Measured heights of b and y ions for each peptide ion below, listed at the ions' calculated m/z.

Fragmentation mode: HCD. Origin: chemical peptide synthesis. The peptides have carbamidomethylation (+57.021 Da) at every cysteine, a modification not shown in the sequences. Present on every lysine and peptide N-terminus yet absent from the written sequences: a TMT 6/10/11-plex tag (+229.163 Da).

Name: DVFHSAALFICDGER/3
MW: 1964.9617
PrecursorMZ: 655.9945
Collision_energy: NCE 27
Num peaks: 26
175.1190 40 y1
345.1971 10 b1
361.1830 110 y3
364.7001 230 b4(2+)
408.2161 310 b5(2+)
443.7346 350 b6(2+)
448.7002 20 y7(2+)
476.2100 30 y4
479.2532 999 b7(2+)
535.7952 460 b8(2+)
591.3340 150 b3
609.3295 240 b9(2+)
636.2406 190 y5
665.8715 50 b10(2+)
688.3248 10 y12(2+)
728.3929 60 b4
745.8868 20 b11(2+)
749.3246 260 y6
803.4003 40 b12(2+)
896.3931 350 y7
957.4991 20 b7
1009.4772 150 y8
1070.5833 10 b8
1080.5143 130 y9
1151.5514 70 y10
1238.5834 50 y11

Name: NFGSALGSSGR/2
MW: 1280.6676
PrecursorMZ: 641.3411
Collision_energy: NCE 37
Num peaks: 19
175.1190 509 y1
232.1404 110 y2
319.1725 100 y3
344.2131 899 b1
406.2045 80 y4
463.2259 210 y5
491.2816 270 b2
548.3030 190 b3
576.3100 170 y6
635.3350 440 b4
647.3471 170 y7
706.3721 999 b5
734.3792 140 y8
791.4006 579 y9
819.4562 440 b6
876.4777 310 b7
938.4690 519 y10
963.5097 190 b8
1050.5417 80 b9

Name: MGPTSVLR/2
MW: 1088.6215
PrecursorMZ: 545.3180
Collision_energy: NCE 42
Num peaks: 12
175.1190 999 y1
288.2030 80 y2
361.2107 230 b1
387.2714 40 y3
418.2321 240 b2
474.3035 50 y4
575.3511 20 y5
616.3326 140 b4
672.4039 80 y6
703.3646 529 b5
729.4254 250 y7
802.4330 180 b6

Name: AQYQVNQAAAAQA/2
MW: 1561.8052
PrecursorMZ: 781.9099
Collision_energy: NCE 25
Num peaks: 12
218.1135 947 y2
289.1506 526 y3
360.1878 210 y4
431.2249 210 y5
720.3878 473 b4
819.4562 999 b5
933.4991 368 b6
1061.5577 473 b7
1132.5948 578 b8
1203.6320 999 b9
1274.6691 842 b10
1345.7062 789 b11

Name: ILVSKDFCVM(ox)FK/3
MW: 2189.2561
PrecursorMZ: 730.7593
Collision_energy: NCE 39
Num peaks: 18
343.2543 919 b1
376.2757 619 y1
456.3383 649 b2
500.3520 80 b5(2+)
523.3442 280 y2
555.4067 410 b3
557.8654 999 b6(2+)
631.3997 150 b7(2+)
642.4388 80 b4
711.4150 430 b8(2+)
760.9492 190 b9(2+)
818.4356 20 y9(2+)
834.4669 30 b10(2+)
867.9698 20 y10(2+)
908.0011 20 b11(2+)
924.5118 40 y11(2+)
929.4786 20 y5
1114.7236 40 b6

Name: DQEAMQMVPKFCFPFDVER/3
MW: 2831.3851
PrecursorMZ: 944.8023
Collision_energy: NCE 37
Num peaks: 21
175.1190 626 y1
345.1971 385 b1
403.2299 819 y3
473.2557 144 b2
602.2983 433 b3
673.3354 782 b4
762.3781 349 y6
804.3759 493 b5
808.9307 217 b10(2+)
835.9318 999 y11(2+)
882.4648 169 b11(2+)
885.4659 180 y12(2+)
932.4345 855 b6
962.4802 108 b12(2+)
1063.4750 409 b7
1069.4772 156 y8
1158.0750 72 b15(2+)
1162.5435 337 b8
1215.5885 108 b16(2+)
1329.6439 84 b18(2+)
1670.8562 180 y11

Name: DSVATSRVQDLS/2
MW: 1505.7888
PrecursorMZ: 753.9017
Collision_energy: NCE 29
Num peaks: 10
345.1971 200 b1
432.2292 50 b2
473.7614 50 b7(2+)
531.2976 100 b3
587.3249 50 b9(2+)
602.3347 50 b4
644.8384 999 b10(2+)
701.3804 200 b11(2+)
976.5058 50 y9
1162.6062 100 y11

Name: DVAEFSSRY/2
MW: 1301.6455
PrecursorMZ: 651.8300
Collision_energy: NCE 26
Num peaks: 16
182.0812 80 y1
338.1823 30 y2
345.1971 420 b1
425.2143 40 y3
444.2656 230 b2
512.2463 60 y4
515.3027 190 b3
561.2931 999 b8(2+)
644.3453 889 b4
659.3148 569 y5
788.3574 90 y6
791.4137 300 b5
859.3945 250 y7
878.4457 240 b6
958.4629 360 y8
965.4777 110 b7

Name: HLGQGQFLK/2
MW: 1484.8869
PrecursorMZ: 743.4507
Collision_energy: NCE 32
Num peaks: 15
367.2291 999 b1
376.2757 889 y1
480.3132 619 b2
489.3598 230 y2
537.3347 140 b3
636.4282 290 y3
665.3932 310 b4
722.4147 130 b5
821.5082 330 y5
850.4733 220 b6
949.5668 120 y6
997.5417 200 b7
1006.5883 779 y7
1110.6257 180 b8
1119.6724 629 y8